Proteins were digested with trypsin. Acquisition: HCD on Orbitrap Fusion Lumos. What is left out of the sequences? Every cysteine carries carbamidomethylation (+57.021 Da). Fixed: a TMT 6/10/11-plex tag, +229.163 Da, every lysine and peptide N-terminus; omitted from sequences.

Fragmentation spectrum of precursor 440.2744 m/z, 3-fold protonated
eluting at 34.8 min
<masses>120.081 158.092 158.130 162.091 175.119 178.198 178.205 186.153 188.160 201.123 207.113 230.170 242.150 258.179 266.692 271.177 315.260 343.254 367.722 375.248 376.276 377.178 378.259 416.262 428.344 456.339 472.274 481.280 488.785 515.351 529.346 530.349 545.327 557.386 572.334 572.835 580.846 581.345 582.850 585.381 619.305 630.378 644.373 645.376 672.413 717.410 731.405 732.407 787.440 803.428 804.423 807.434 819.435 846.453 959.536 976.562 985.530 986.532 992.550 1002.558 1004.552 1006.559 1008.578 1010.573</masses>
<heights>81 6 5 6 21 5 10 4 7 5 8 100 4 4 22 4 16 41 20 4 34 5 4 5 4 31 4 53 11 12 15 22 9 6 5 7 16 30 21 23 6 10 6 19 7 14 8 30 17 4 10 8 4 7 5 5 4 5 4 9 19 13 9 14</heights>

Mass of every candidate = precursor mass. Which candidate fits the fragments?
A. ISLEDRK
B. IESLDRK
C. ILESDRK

C, namely ILESDRK.

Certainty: 99%
Peaks accounted for:
intact tag: 230.17
y2-17^2+: 258.18
y2^2+: 266.69
a1: 315.26
b1: 343.25
y4^2+: 367.72
y1: 376.28
a2: 428.34
b2: 456.34
b6^2+: 472.27
y6^2+: 488.79
y2-17: 515.35
a3: 557.39
b3: 585.38
y3-17: 630.38
b4: 672.41
y4-17: 717.41
b5: 787.44
y5-17: 846.45
y6-17: 959.54
y6: 976.56